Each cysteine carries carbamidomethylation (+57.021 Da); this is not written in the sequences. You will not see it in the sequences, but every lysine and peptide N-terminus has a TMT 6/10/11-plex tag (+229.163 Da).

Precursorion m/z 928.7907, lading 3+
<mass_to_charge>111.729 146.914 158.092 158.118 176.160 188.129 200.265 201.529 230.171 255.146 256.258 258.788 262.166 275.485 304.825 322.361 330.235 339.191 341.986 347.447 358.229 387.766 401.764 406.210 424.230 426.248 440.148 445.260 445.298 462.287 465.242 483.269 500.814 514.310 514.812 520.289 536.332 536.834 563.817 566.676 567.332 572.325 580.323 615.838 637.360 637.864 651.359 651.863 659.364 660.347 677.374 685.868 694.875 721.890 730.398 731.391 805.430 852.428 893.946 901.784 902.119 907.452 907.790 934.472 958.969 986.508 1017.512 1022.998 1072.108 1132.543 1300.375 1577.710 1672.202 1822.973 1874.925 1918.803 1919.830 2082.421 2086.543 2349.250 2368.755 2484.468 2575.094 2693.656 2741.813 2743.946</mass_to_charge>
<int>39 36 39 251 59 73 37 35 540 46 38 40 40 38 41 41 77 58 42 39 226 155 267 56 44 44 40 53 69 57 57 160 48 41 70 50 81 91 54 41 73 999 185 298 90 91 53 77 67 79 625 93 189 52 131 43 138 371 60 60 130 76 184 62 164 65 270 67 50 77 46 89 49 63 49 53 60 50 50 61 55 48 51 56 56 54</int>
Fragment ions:
y4+ 426.248
y5+ 483.269
y6+ 580.323
y7+ 677.374
y7++ 339.191
y8+ 805.430
y9+ 934.472
b1+ 358.229
b2+ 445.260
b3++ 401.764
b5++ 514.812
b6++ 572.325
b7++ 615.838
b8++ 651.359
b9++ 694.875
b10++ 730.398
b12++ 852.428
y1-NH3+ 158.092
y2-NH3+ 255.146
y7-NH3+ 660.347
y10-CH4SO+ 1017.512
y11-CH4SO+ 1132.543
b6-NH3++ 563.817
b9-H2O++ 685.868
b10-NH3++ 721.890
a1+ 330.235
precursor-CH4SO+++ 907.452
int(PPGPG) 406.210
int(SK) 445.298
whole tag 230.171
b8++ 13C 651.863
precursor-CH4SO+++ 13C 907.790
Leading candidate: QSKPEDSASAEDM(+15.99)EQPPGPGPR
Probability correct: 0.99
PTMs: oxidation on M13
Theoretical neutral mass: 2783.3438 Da
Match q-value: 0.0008
Organism: Mus musculus
Measured neutral mass: 2783.350 Da

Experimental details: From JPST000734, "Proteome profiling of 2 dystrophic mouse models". Sampled organism(s): Mus musculus. Conditions of this sample: strain: C57BL/6 background; material: tibialis anterior muscle; health: mixed: healthy and Duchenne muscular dystrophy models; time: 80 weeks of age; multiplexed genotypes: wild type, mdx, mdx52 (3 mice each); fraction: IEF fraction 30. Cleaved with trypsin. The instrument in this experiment was Q Exactive; ions were fragmented by HCD.